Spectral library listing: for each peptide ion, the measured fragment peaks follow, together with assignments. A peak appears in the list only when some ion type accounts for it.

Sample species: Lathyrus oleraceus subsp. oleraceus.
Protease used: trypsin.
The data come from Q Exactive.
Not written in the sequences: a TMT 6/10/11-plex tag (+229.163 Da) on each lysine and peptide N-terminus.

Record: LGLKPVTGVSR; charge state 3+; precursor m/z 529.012
(112.087 50) <immonium R-NH3>
(158.092 107) <y1-NH3>
(175.119 238) <y1>
(230.170 999) <cleaved tag>
(245.124 116) <y2-NH3>
(298.176 31) <int. PVT>
(315.259 149) <a1>
(343.254 127) <b1>
(355.198 44) <int. PVTG>
(400.276 145) <b2>
(418.242 51) <y4>
(485.365 68) <a3>
(513.361 106) <b3>
(519.288 76) <y5>
(584.397 82) <b7++>
(698.387 35) <y7-NH3>
(715.409 321) <y7>
(842.623 142) <a4>
(870.617 438) <b4>
(1038.744 163) <a6>
(1066.741 111) <b6>
(1072.671 66) <y8>
(1224.809 325) <b8>
(1242.773 332) <y10>
(1295.884 120) <a9>
(1323.879 67) <b9>
(1585.020 821) <precursor>
Certainty: 0.99

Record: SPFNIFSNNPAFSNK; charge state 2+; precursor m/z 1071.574
(120.081 54) <immonium F>
(230.170 999) <cleaved tag>
(289.207 191) <a1>
(317.202 344) <b1>
(359.171 201) <int. PFN>
(376.276 147) <y1>
(472.255 52) <int. PFNI>
(490.319 100) <y2>
(533.329 77) <a3>
(561.324 104) <b3>
(577.351 211) <y3>
(647.372 119) <a4>
(675.366 444) <b4>
(724.419 157) <y4>
(760.455 118) <a5>
(788.451 146) <b5>
(795.453 42) <y5>
(875.486 31) <y6-NH3>
(892.509 384) <y6>
(907.526 25) <a6>
(935.519 80) <b6>
(1006.553 54) <y7>
(1022.551 39) <b7>
(1120.591 30) <y8>
(1136.593 46) <b8>
(1207.624 41) <y9>
(1250.640 70) <b9>
(1354.696 50) <y10>
Certainty: 0.99

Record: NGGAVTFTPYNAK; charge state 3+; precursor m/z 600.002
(120.081 571) <immonium F>
(136.076 128) <immonium Y>
(221.128 105) <int. TF-CO>
(230.170 556) <cleaved tag>
(233.128 287) <int. PY-CO>
(249.123 64) <int. TF>
(261.123 85) <int. PY>
(278.114 28) <int. YN>
(316.218 38) <a1>
(344.213 149) <b1>
(375.166 50) <int. PYN>
(376.275 349) <y1>
(401.235 51) <b2>
(447.313 324) <y2>
(458.256 246) <b3>
(501.298 280) <a4>
(529.293 999) <b4>
(544.329 60) <y3-NH3>
(561.356 513) <y3>
(628.361 605) <b5>
(701.413 75) <a6>
(707.393 48) <y4-NH3>
(711.398 569) <b6-H2O>
(724.420 288) <y4>
(729.409 508) <b6>
(804.450 33) <y5-NH3>
(821.471 334) <y5>
(848.484 84) <a7>
(858.469 52) <b7-H2O>
(876.477 85) <b7>
(959.514 32) <b8-H2O>
Certainty: 0.99